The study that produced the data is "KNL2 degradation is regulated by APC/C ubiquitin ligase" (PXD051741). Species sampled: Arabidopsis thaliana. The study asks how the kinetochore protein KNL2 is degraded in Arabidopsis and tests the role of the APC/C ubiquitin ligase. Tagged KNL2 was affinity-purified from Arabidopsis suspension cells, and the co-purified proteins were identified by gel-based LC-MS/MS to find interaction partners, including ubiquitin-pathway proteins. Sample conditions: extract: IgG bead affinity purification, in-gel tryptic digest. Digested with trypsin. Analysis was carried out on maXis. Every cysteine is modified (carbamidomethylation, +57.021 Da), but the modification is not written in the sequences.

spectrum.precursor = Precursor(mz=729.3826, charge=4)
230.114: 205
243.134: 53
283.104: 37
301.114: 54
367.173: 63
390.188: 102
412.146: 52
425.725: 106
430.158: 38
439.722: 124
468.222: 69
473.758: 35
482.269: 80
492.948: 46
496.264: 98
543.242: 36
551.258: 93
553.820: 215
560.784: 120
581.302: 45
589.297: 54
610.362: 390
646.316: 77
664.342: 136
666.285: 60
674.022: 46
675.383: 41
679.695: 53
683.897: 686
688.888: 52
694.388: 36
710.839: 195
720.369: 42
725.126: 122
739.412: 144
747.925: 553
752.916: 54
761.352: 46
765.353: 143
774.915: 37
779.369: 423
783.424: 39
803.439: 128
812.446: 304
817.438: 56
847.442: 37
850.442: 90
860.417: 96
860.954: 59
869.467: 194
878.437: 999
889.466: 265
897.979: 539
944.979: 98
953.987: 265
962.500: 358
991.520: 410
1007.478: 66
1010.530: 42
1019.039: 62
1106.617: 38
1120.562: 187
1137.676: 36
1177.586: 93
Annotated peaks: no ion series assigned
Potential peptides: unknown
Neutral mass: 2913.501 Da